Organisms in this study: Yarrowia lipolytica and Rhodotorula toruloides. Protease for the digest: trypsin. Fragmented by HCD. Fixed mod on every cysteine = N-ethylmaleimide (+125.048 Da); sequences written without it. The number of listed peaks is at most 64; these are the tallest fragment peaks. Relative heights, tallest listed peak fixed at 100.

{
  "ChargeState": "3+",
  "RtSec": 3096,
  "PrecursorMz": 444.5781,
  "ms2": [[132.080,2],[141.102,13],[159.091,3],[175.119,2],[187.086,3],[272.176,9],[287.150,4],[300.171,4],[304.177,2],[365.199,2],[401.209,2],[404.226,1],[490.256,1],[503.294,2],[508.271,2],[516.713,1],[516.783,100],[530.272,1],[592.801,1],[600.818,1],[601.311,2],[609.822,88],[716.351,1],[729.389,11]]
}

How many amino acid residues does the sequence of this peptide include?
Its length is 10 residues.

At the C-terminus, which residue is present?
The residue is arginine (R).

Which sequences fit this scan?
1. LWFRPEVQTR	high, 99%

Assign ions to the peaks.
y1 (175.119) | y3 (404.226) | y4 (503.294) | y6 (729.389) | y6++ (365.199) | y8++ (516.783) | y9++ (609.822) | b2 (300.171) | y8-NH3++ (508.271) | y9-H2O++ (600.818) | y9-NH3++ (601.311) | a2 (272.176) | internal FR (304.177) | internal WFR (490.256) | internal FRPE (530.272) | W immonium (159.091)

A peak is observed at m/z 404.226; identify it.
m/z 404.226 is y3: the last 3 residues (QTR), charge 1+.

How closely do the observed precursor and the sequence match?
Referenced to the computed m/z of 444.5788, the error is -1.6 ppm.

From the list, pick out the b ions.
b2.